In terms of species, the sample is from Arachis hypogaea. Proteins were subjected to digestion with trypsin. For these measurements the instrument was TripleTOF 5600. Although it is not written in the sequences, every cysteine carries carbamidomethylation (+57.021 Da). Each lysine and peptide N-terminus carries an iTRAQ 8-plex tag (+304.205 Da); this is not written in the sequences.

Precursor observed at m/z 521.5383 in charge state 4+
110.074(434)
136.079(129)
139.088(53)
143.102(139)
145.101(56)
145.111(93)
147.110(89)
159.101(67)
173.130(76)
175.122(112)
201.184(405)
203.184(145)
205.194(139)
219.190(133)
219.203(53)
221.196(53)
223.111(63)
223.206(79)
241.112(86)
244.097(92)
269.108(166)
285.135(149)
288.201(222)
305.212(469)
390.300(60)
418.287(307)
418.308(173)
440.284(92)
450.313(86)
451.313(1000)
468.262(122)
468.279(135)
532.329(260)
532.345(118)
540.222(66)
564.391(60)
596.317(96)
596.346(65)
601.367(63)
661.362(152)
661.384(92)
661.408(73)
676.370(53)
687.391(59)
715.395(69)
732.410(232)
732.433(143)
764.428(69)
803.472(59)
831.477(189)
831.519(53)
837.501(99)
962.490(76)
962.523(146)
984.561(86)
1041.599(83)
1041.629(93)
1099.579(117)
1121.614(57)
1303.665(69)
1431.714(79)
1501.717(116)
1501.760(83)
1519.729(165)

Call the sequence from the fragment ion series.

The precursor ion at m/z 521.5383 carries charge 4+, so its neutral mass is 2082.124 Da.

Here is the y series, read from the C-terminus and starting from water plus a proton (19.018):
y1 451.313: +432.295 = K(+304.21)
y2 564.391: +113.078 = L/I
y 837.501: +273.110 = a gap that may be C(+57.02) + L/I, or S + W (this step gives no order)
y 984.561: +147.060 = F
y 1121.614: +137.053 = H
The gap from the last y ion to the whole peptide (MH+) is 961.52, which corresponds to an unassigned stretch

b ladder, read from the N-terminal end, beginning with a proton (1.007):
b1 418.287: +417.280 = L/I with the terminal +304.21
b2 532.345: +114.058 = N
b3 661.384: +129.039 = E
b4 732.410: +71.026 = A
b5 831.477: +99.067 = V
b6 962.523: +131.046 = M
b7 1099.579: +137.056 = H
b9 1303.665: +204.086 = a gap that may be F + G (this step gives no order)
b11 1519.729: +216.064 = a gap that may be D + T, or E + S (this step gives no order)
How far from the last b ion to MH+ minus water? 545.39 = a gap that may be K(+304.21) + L/I (this step gives no order)

The complement of y 837.501 lies 57.03 from b 1303.665: G

Together the steps give LNEAVMHFG<gap 216.064>LK, with each open stretch written as its mass. L stands for leucine or isoleucine, which have the same mass.

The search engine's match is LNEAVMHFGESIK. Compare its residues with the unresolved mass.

The gap of 216.064 is ES, calculated 216.075.
Peptide mass: 2082.139 Da (calculated).

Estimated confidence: 99%
Matched peaks: Imm-H 110.07; tag ion 305.21; a1 390.30; b1 418.29; y1 451.31; b2 532.35; y2 564.39; b3 661.38; y9++ 676.37; b4-NH3 715.40; b4 732.41; b5 831.48; y5 837.50; b6 962.52; y6 984.56; b7 1099.58; y7 1121.61; b9 1303.67; b11-H2O 1501.76; b11 1519.73